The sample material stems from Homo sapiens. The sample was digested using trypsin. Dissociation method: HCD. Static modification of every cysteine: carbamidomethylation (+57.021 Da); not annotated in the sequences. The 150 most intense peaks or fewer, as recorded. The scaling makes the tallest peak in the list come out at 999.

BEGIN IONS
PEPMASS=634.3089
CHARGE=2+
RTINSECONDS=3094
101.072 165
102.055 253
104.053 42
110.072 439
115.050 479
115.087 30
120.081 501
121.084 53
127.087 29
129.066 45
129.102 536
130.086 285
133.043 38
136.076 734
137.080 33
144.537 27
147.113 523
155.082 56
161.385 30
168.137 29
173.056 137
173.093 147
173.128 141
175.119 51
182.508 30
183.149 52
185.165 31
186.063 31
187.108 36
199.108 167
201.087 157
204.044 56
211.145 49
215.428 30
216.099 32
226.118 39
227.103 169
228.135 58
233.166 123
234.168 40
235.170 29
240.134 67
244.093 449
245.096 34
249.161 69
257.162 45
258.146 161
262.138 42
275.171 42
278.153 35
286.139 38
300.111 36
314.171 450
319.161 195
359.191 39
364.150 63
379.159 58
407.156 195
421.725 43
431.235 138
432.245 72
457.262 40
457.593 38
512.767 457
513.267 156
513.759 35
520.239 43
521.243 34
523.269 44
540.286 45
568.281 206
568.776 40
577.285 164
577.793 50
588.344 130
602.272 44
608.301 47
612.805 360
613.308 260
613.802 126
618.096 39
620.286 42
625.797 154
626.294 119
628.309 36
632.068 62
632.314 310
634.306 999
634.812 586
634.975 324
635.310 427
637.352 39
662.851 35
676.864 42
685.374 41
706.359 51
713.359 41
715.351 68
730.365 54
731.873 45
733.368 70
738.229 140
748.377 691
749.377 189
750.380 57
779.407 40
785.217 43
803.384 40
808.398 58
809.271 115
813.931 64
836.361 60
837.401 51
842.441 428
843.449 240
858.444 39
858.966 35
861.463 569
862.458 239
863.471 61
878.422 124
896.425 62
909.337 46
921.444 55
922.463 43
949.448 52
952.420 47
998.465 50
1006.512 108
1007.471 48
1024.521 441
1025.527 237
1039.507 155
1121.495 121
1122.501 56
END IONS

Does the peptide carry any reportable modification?
Yes - carbamylation on the N-terminus.

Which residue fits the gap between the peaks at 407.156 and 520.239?
The peaks are 113.083 apart, matching leucine or isoleucine (L/I) with residue mass 113.084.

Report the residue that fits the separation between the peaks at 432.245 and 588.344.
The peaks are 156.099 apart, matching arginine (R) with residue mass 156.101.

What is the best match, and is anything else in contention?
{"[+43.0058]-AEYLCRIGDK": 0.99}

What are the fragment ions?
634.306 = parent++, 136.076 = Y immonium, 748.377 = y6, 634.812 = parent++ M+1, 861.463 = y7, 129.102 = y1-H2O, 147.113 = y1, 115.050 = b1, 512.767 = y8++, 244.093 = b2, 1024.521 = y8, 635.310 = parent++ M+2, 130.086 = y1-NH3, 102.055 = E immonium, 1025.527 = y8 M+1, 568.281 = y9-H2O++, 319.161 = y3, 407.156 = b3, 749.377 = y6 M+1, 577.285 = y9++, 513.267 = y8++ M+1, 625.797 = parent-NH3++, 431.235 = y7++, 173.056 = int(GD), 588.344 = y5, 1121.495 = b9, 626.294 = parent-NH3++ M+1, 1006.512 = y8-H2O, 432.245 = y4, 836.361 = b6, 379.159 = a3, 750.380 = y6 M+2, 1122.501 = b9 M+1, 730.365 = y6-H2O, 949.448 = b7, 520.239 = b4, 262.138 = y2, 568.776 = y9-NH3++, 133.043 = C(cam) immonium, 286.139 = int(IGD), 245.096 = b2 M+1, 137.080 = Y immonium M+1, 216.099 = a2

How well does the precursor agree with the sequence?
Compared with the calculated m/z (634.3086), the error amounts to +0.5 ppm.

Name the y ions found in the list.
y1, y2, y3, y4, y5, y6, y7, y8 and y9.